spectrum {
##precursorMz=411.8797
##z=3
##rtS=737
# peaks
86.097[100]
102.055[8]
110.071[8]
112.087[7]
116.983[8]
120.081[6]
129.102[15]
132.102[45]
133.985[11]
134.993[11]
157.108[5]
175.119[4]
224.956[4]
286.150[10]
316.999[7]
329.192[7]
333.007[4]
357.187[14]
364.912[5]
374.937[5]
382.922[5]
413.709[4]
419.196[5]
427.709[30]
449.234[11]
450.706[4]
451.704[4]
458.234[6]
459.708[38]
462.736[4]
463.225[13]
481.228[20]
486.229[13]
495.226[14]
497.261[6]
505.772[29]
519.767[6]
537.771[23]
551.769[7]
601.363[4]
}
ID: REAEM[+15.9949]ERALL
Match probability: 0.99
Alternative assignments: none
PTMs: oxidation on M5
Calculated monoisotopic mass: 1232.6183 Da
Error: -0.9 ppm
Explained intensity: 52%
Bonds covered: 7 of 9
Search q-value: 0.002
Protein match: Pleckstrin homology-like domain family B member 1 (PHLDB1, Q86UU1)
Position in protein: 746-755
Organism: Homo sapiens
Order taken from the database: R1-E2, E6-R7
Fragment annotation: 86.097 immonium L/I | 132.102 y1+ | 459.708 b7++ | 357.187 b3+ | 495.226 b8++ | 486.229 b4+ | 286.150 b2+ | 102.055 immonium E | 551.769 b9++ | 112.087 immonium R-NH3 | 329.192 a3+ | 458.234 a4+ | 601.363 y5+ | 450.706 b7-H2O++

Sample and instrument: Material from Homo sapiens was analysed. Recorded for this sample: material: kidney tumour tissue; clinical group: renal cell carcinoma; extract: HLA class I immunopeptides (W6/32 immunoprecipitation); fraction: 3. Keep in mind that nobody digested this sample with a protease before measuring it. These spectra were measured on Q Exactive HF.